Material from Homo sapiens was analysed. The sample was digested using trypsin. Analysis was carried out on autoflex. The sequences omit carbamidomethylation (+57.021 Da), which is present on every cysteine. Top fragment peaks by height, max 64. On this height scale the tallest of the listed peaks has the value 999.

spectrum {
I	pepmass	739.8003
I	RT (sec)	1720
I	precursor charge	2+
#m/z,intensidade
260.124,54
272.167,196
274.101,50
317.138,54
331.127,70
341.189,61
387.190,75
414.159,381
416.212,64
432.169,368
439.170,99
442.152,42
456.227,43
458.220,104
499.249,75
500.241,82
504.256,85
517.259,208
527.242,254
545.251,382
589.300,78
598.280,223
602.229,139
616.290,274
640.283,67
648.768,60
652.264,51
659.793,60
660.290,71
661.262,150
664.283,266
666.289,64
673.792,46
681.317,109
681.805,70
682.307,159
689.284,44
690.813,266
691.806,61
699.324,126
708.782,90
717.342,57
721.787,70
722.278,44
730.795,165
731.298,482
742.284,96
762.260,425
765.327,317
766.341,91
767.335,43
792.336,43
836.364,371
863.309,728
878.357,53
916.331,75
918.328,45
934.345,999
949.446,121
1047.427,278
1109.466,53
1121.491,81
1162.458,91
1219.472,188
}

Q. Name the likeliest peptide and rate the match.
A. TGTGDIATCYS[+79.9663]PR [0.99]

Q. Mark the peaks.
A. b3 (260.124), y2 (272.167), int(TGD) (274.101), b4 (317.138), y3-H3PO4 (341.189), b5-H2O (414.159), b5 (432.169), y3 (439.170), y4-H3PO4 (504.256), a6 (517.259), b6-H2O (527.242), b6 (545.251), b7-H2O (598.280), y4 (602.229), b7 (616.290), y12-H3PO4^2 (640.283), y11-NH3^2 (652.264), y5-H3PO4 (664.283), y12^2 (689.284), precursor-H3PO4^2 (690.813), b8-H2O (699.324), b8 (717.342), precursor-H2O^2 (730.795), precursor-NH3^2 (731.298), y5 (762.260), y6-H3PO4 (765.327), y7-H3PO4 (836.364), y6 (863.309), y7-H2O (916.331), y7 (934.345), y8-H3PO4 (949.446), y8 (1047.427), b11-H3PO4 (1109.466), y10-H3PO4 (1121.491), y9 (1162.458), y10 (1219.472)

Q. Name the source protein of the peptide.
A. Rho guanine nucleotide exchange factor 12 (ARHGEF12, Q9NZN5), residues 1317 to 1329.